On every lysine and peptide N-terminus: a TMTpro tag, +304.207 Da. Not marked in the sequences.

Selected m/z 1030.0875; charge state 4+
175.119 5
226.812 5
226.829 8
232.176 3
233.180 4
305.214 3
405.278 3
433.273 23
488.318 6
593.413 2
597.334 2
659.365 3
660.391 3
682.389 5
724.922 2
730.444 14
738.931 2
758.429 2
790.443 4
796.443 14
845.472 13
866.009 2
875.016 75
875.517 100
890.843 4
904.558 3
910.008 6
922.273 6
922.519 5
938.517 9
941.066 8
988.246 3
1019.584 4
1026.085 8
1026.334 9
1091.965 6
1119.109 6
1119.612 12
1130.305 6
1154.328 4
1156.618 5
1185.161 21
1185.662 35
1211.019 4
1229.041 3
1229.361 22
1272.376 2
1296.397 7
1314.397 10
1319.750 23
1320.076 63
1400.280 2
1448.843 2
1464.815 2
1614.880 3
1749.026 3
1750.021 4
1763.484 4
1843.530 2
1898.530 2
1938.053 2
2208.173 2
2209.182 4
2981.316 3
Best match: QPEVKEEKPEFDPILLRPVDDLELTVR 90%
Modifications: only the fixed ones; Formula: C168[13C]21H309N39[15N]6O55; Calculated mass: 4116.3292 Da; Bonds covered: 11 of 26; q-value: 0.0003; Residues whose order the peaks leave open: P2-E3, K5-E6, E7-K8, P9-D12, P13-R17, P18-D20, L22-E23, L24-V26
Identified fragments:
y1: 175.119
whole tag: 305.214
a1: 405.278
b1: 433.273
y4: 488.318
int. PILLR: 593.413
b3: 659.365
b6²⁺: 660.391
y6: 730.444
b4: 758.429
b12³⁺: 790.443
y7: 845.472
y15-H2O²⁺: 866.009
y15²⁺: 875.016
y15²⁺ M+1: 875.517
b8²⁺: 941.066
y19²⁺: 1119.109
y19²⁺ M+1: 1119.612
y10: 1156.618
b12²⁺: 1185.161
b12²⁺ M+1: 1185.662
y15: 1749.026
y15 M+1: 1750.021

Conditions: Protease used: trypsin. Which instrument? Orbitrap Fusion Lumos.